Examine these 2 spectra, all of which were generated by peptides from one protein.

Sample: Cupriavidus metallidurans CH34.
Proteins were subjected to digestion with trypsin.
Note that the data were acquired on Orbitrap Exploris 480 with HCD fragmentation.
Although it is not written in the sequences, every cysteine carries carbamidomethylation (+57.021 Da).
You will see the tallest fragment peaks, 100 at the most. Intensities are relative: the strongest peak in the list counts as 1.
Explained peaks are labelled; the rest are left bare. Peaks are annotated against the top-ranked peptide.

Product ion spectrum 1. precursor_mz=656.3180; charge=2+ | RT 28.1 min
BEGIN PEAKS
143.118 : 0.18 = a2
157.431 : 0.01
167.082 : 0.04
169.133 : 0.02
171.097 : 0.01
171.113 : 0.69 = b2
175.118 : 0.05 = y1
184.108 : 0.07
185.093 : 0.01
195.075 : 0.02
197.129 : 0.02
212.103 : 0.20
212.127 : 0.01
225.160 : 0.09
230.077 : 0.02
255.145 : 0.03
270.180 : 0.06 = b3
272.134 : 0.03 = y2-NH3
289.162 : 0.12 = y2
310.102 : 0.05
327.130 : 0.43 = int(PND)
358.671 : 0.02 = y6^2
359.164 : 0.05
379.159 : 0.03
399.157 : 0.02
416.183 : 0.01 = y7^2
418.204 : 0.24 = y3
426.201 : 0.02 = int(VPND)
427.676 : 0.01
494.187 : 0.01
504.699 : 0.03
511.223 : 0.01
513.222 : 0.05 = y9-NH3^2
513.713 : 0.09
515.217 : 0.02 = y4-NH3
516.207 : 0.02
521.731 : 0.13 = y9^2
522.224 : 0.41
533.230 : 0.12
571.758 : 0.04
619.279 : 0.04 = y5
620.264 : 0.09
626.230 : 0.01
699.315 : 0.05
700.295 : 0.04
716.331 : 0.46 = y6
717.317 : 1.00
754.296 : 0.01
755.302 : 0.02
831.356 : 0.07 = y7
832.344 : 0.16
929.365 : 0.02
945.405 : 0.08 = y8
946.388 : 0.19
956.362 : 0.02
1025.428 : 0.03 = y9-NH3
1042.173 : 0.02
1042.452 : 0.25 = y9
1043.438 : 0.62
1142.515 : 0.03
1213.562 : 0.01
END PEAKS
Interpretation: VAVPNDPSNENR, 99%

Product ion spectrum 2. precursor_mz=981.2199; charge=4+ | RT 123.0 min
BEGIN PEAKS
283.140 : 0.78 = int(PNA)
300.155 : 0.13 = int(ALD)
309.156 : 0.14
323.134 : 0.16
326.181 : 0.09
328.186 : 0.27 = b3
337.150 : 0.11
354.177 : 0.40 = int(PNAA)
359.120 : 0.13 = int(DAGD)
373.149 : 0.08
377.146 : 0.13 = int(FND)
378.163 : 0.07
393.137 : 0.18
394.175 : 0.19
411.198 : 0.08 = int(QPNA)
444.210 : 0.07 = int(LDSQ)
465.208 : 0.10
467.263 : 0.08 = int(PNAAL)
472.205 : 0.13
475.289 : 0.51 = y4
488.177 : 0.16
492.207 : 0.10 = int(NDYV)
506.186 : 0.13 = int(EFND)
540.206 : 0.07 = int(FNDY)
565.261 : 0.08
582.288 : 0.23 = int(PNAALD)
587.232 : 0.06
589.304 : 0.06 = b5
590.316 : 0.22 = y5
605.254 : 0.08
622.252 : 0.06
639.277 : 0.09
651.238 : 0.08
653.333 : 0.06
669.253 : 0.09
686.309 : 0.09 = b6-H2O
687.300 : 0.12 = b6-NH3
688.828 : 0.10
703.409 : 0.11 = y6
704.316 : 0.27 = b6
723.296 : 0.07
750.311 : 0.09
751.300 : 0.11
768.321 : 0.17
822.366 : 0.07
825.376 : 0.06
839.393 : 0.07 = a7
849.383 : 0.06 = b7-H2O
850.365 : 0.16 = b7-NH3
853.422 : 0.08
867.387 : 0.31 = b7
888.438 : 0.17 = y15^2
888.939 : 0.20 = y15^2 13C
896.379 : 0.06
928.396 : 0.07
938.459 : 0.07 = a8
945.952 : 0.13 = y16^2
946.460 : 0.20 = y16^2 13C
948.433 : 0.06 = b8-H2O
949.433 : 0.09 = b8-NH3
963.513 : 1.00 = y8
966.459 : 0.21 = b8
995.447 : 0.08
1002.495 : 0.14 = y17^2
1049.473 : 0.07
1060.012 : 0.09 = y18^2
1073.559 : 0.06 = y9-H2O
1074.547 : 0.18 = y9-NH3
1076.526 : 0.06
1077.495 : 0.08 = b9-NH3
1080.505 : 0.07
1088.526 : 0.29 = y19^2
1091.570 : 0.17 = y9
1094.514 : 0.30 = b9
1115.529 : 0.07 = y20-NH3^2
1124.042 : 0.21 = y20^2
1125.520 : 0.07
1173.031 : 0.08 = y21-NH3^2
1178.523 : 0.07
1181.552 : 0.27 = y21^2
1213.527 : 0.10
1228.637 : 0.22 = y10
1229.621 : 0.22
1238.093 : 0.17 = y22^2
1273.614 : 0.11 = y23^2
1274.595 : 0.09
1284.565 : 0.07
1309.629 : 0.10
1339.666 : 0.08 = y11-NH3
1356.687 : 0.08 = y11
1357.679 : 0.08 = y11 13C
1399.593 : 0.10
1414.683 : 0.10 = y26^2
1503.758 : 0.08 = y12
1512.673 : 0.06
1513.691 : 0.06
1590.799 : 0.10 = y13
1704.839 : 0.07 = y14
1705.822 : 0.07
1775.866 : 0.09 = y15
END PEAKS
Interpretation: VVEFNDYVQPNAALDAGDLDANSFQHQPYLDSQIK, 99%

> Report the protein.
Lipoprotein (metQ, Q1LDX5).

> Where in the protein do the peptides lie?
VVEFNDYVQPNAALDAGDLDANSFQHQPYLDSQIK (61-95), VAVPNDPSNENR (131-142).

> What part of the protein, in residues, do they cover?
47/270 residues (17%).